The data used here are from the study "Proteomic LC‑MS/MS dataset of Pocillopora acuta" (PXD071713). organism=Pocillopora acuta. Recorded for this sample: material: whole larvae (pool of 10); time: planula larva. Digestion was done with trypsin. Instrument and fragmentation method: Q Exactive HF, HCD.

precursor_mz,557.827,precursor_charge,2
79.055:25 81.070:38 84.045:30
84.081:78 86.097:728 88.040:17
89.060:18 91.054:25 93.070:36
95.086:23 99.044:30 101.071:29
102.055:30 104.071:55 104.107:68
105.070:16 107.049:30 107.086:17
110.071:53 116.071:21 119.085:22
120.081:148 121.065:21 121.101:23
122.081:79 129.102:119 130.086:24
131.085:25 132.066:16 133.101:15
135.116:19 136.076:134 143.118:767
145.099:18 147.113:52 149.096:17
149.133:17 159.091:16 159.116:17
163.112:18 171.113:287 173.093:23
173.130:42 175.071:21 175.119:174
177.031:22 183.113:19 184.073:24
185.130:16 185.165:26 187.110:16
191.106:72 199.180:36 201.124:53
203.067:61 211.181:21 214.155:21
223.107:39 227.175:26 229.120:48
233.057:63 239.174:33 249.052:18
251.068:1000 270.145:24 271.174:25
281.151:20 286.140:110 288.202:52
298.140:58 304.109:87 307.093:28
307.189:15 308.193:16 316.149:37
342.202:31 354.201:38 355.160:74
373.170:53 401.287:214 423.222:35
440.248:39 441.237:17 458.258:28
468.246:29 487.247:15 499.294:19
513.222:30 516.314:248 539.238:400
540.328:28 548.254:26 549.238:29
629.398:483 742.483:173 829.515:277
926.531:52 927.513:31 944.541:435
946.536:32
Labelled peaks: 175.119 y1 | 288.202 y2 | 401.287 y3 | 516.314 y4 | 629.398 y5 | 742.483 y6 | 829.515 y7 | 944.541 y8 | 171.113 b2 | 286.140 b3 | 373.170 b4 | 271.174 y2-NH3 | 926.531 y8-H2O | 927.513 y8-NH3 | 355.160 b4-H2O | 468.246 b5-H2O | 143.118 a2 | 173.130 internal SL-CO | 175.071 internal DS-CO | 183.113 internal SL-H2O | 199.180 internal LL-CO | 201.124 internal SL | 203.067 internal DS | 227.175 internal LL | 229.120 internal LD | 298.140 internal LDS-H2O | 316.149 internal LDS | 342.202 internal LLD | 86.097 L/I immonium | 88.040 D immonium
Best match: GLDSLLDLLR (secure, 99%)
PTMs: none | Cleavages seen: 8 of 9 | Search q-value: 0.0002 | Measured neutral mass: 1113.639 Da